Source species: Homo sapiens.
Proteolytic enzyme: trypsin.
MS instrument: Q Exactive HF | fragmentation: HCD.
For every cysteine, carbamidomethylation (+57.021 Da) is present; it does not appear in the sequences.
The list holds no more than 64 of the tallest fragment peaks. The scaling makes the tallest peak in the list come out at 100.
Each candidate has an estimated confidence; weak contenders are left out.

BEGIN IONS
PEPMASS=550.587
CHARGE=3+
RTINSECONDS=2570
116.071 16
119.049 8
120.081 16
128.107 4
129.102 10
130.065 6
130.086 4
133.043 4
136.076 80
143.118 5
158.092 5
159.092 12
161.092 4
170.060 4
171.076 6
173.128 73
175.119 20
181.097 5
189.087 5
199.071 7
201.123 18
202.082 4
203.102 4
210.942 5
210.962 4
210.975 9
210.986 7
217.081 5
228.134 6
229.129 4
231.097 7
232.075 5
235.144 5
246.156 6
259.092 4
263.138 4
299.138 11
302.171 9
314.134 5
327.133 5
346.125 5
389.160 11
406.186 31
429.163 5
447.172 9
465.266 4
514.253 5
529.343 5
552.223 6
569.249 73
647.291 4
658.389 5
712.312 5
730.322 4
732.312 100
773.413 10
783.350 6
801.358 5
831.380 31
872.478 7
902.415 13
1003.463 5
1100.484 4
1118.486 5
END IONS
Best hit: no reliable match
Precursor neutral mass: 1648.739 Da